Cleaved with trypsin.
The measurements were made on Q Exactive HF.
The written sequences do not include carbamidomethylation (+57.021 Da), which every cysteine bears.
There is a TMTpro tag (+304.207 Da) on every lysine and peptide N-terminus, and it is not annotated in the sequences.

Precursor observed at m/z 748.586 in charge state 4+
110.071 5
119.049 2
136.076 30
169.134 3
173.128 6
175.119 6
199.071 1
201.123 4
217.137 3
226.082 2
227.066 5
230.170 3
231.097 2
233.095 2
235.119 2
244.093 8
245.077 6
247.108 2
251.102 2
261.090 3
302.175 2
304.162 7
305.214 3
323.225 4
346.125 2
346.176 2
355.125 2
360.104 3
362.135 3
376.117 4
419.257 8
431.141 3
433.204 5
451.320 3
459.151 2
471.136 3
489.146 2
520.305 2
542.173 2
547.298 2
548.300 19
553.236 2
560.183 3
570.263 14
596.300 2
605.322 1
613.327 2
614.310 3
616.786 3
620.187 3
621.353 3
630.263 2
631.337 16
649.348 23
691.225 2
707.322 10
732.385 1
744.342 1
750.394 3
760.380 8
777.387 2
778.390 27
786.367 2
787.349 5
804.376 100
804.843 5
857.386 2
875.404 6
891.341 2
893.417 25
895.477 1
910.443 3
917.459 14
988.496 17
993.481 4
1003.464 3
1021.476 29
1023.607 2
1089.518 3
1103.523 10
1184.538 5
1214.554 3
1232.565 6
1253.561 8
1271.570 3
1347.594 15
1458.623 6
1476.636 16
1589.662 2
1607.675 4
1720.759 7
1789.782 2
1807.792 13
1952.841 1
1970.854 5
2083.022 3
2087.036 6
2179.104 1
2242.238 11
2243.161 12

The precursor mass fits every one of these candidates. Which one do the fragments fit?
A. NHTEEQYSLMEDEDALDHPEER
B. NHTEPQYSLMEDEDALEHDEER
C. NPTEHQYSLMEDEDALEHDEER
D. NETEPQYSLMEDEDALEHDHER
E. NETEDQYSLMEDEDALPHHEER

Select E (NETEDQYSLMEDEDALPHHEER).

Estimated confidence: 99%
Fragment assignments: 110.071 (H immonium) | 136.076 (Y immonium) | 173.128 (internal SL-CO) | 175.119 (y1) | 201.123 (internal SL) | 227.066 (internal ED-H2O) | 231.097 (internal ET) | 233.095 (internal ME-CO) | 235.119 (internal PH) | 244.093 (internal DQ) | 245.077 (internal ED) | 251.102 (internal YS) | 261.090 (internal ME) | 304.162 (y2) | 305.214 (intact tag) | 346.125 (internal TED) | 360.104 (internal DED) | 376.117 (internal MED) | 419.257 (b1) | 431.141 (internal DEDA) | 433.204 (y3) | 489.146 (internal EDED) | 520.305 (a2) | 548.300 (b2) | 553.236 (y4-NH3) | 570.263 (y4) | 616.786 (y10++) | 621.353 (a3) | 630.263 (internal PHHEE) | 631.337 (b3-H2O) | 649.348 (b3) | 707.322 (y5) | 750.394 (a4) | 760.380 (b4-H2O) | 778.390 (b4) | 786.367 (y6-H2O) | 787.349 (y6-NH3) | 804.376 (y6) | 875.404 (b5-H2O) | 893.417 (b5) | 917.459 (y7) | 988.496 (y8) | 993.481 (a6) | 1003.464 (b6-H2O) | 1021.476 (b6) | 1103.523 (y9) | 1184.538 (b7) | 1214.554 (y10-H2O) | 1232.565 (y10) | 1253.561 (b8-H2O) | 1271.570 (b8) | 1347.594 (y11) | 1458.623 (y12-H2O) | 1476.636 (y12) | 1589.662 (y13-H2O) | 1607.675 (y13) | 1720.759 (y14) | 1789.782 (y15-H2O) | 1807.792 (y15) | 1952.841 (y16-H2O) | 1970.854 (y16)